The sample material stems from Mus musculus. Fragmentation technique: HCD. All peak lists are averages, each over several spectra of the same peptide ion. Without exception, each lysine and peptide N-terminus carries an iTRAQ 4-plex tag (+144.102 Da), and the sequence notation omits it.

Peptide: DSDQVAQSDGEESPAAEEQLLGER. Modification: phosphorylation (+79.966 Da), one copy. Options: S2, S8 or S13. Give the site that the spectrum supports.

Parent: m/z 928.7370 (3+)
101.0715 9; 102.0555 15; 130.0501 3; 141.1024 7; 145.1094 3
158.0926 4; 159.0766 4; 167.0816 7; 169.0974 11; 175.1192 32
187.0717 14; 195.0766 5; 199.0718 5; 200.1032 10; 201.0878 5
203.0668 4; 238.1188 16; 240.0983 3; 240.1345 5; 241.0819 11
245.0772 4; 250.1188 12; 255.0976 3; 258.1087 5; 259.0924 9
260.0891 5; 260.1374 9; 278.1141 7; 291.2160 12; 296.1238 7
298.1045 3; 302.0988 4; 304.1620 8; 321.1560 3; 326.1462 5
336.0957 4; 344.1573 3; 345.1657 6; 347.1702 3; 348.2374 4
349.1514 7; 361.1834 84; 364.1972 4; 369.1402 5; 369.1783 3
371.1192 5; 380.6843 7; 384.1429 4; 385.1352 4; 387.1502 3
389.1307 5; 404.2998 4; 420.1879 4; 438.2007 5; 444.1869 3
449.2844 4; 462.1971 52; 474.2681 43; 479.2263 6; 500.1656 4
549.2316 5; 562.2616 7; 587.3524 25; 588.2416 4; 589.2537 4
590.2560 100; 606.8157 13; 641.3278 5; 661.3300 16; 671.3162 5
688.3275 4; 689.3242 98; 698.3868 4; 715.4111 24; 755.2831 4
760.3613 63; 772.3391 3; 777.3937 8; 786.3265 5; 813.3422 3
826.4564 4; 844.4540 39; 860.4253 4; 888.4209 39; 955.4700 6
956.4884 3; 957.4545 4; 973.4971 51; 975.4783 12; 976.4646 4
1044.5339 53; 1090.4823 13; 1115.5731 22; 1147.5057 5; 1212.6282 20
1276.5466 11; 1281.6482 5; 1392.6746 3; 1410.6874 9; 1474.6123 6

Site: S13. Peptide: DSDQVAQSDGEES[Phospho]PAAEEQLLGER. It is S13, and not S8, that fits b9 at 1090.4823, b10 at 1147.5057 and b11 at 1276.5466. Take b4 at 590.2560, b5 at 689.3242 and b6 at 760.3613: this evidence fits S13 and not S2.

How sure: 99%
Labelled peaks:
ion	m/z
b4	590.2560
b5	689.3242
y3	361.1834
b6	760.3613
y9	1044.5339
b3	462.1971
y8	973.4971
y4	474.2681
y7	844.4540
b7	888.4209
y1	175.1192
y5	587.3524
y6	715.4111
y10	1115.5731
y11	1212.6282
a5	661.3300
imm(E)	102.0555
internal-GE	187.0717
y11++	606.8157
b9	1090.4823
b11	1276.5466
internal-EE-H2O	241.0819
internal-PA	169.0974
internal-AQ	200.1032
internal-EE	259.0924
y13-H3PO4	1410.6874
imm(Q)	101.0715
b1	260.1374
y2	304.1620
internal-PA-CO	141.1024
a4	562.2616
b13-H3PO4	1474.6123
internal-PAA	240.1345
y12-H3PO4++	641.3278
internal-EQ	258.1087
y12-H3PO4	1281.6482
b5-H2O	671.3162
internal-AE	201.0878
b10	1147.5057
internal-SDGE	389.1307
internal-SDG	260.0891
internal-EEQ-H2O	369.1402
internal-DGE	302.0988
y6-NH3	698.3868
internal-S[Phospho]PA	336.0957
y1-NH3	158.0926
internal-GE-CO	159.0766
a7	860.4253
internal-SD	203.0668
b3-H2O	444.1869
internal-EEQ	387.1502
b2	347.1702
tag ion	145.1094
internal-PAAE	369.1783
y22+++	813.3422
internal-EQ-H2O	240.0983
y3-NH3	344.1573